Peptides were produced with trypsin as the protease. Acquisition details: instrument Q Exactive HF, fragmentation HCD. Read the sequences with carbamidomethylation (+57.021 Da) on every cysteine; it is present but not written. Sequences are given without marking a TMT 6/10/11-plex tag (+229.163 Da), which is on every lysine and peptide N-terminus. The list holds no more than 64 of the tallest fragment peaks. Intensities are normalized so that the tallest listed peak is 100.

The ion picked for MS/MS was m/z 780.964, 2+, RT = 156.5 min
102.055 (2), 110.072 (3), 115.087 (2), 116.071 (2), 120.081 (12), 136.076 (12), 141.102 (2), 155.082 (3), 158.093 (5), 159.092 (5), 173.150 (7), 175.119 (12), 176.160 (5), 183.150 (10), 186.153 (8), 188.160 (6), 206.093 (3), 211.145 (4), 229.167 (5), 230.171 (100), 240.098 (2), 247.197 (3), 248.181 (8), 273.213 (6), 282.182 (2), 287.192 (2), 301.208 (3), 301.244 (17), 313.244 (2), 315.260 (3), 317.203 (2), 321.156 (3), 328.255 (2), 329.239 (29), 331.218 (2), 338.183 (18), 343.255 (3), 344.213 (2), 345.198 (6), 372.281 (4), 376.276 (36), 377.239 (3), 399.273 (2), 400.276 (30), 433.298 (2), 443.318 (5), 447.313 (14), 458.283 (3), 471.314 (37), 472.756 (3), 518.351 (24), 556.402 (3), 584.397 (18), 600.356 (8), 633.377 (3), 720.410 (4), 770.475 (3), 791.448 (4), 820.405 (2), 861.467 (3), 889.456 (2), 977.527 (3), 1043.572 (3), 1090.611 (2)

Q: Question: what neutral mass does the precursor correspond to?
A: 1559.913 Da, the result of (m/z minus 1.00728) times 2.

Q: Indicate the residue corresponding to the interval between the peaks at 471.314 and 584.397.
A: Here the gap is 113.083, a match for leucine or isoleucine (L/I) with its residue mass of 113.084.

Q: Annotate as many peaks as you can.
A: [(376.276, "y1 +K"), (447.313, "y2 +A"), (518.351, "y3 +A"), (633.377, "y4 +D"), (720.410, "y5 +S"), (791.448, "y6 +A"), (977.527, "y7 +W"), (1090.611, "y8 +L"), (329.239, "b1 +V"), (400.276, "b2 +A"), (471.314, "b3 +A"), (584.397, "b4 +L"), (770.475, "b5 +W"), (1043.572, "b8 +ASD"), (301.244, "a1"), (372.281, "a2"), (443.318, "a3"), (556.402, "a4"), (159.092, "immonium W"), (230.171, "tag ion")]

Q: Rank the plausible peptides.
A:
* VAALWASDAAK [0.99]

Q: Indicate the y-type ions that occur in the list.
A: y1, y2, y3, y4, y5, y6, y7 and y8.

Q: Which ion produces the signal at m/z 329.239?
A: m/z 329.239 is b1: the first residue (V), charge 1+.

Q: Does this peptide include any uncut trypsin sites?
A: No, none.